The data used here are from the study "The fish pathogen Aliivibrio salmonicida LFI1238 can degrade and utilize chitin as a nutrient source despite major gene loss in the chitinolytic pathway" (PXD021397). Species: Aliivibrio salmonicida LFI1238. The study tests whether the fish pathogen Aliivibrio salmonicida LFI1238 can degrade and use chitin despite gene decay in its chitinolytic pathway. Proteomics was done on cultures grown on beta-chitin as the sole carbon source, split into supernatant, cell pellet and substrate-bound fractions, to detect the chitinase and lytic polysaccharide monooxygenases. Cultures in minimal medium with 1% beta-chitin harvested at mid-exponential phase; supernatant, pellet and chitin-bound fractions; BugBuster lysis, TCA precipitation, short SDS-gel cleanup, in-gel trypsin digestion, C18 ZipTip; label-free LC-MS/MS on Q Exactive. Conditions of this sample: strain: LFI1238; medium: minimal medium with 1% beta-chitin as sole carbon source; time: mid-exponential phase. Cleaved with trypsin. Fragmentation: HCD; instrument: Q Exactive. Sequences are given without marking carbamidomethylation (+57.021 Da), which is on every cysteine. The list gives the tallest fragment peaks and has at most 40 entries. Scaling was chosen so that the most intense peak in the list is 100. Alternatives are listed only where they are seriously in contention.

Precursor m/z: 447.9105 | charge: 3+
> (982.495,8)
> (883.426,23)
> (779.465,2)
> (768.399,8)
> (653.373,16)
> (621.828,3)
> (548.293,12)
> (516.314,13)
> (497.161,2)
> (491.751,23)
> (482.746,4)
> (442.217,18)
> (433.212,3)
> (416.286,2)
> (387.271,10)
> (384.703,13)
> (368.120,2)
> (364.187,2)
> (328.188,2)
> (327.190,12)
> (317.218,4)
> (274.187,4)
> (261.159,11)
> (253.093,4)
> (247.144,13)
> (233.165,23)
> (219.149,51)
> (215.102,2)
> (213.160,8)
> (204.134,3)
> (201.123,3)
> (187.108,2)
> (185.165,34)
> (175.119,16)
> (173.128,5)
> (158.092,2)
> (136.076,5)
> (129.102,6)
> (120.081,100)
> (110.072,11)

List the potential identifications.
VFLVDDHELVR
Posterior probability: 0.99

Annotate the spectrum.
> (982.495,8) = y8+
> (883.426,23) = y7+
> (779.465,2) = ?
> (768.399,8) = y6+
> (653.373,16) = y5+
> (621.828,3) = y10++
> (548.293,12) = y9++
> (516.314,13) = y4+
> (497.161,2) = DDHE internal
> (491.751,23) = y8++
> (482.746,4) = y8-H2O++
> (442.217,18) = y7++
> (433.212,3) = y7-H2O++
> (416.286,2) = ?
> (387.271,10) = y3+
> (384.703,13) = y6++
> (368.120,2) = DDH internal
> (364.187,2) = ?
> (328.188,2) = LVD internal
> (327.190,12) = y5++
> (317.218,4) = ?
> (274.187,4) = y2+
> (261.159,11) = FL internal
> (253.093,4) = DH internal
> (247.144,13) = b2+
> (233.165,23) = FL-CO internal
> (219.149,51) = a2+
> (215.102,2) = VD internal
> (213.160,8) = LV internal
> (204.134,3) = ?
> (201.123,3) = ?
> (187.108,2) = VD-CO internal
> (185.165,34) = LV-CO internal
> (175.119,16) = y1+
> (173.128,5) = ?
> (158.092,2) = y1-NH3+
> (136.076,5) = ?
> (129.102,6) = ?
> (120.081,100) = F immonium
> (110.072,11) = H immonium
Further peaks fit a co-eluting peptide: ISYLVLGK/2 at m/z 446.78, with b2+ 201.12, y2+ 204.13, y3+ 317.22, b3+ 364.19, y4+ 416.29, y7+ 779.47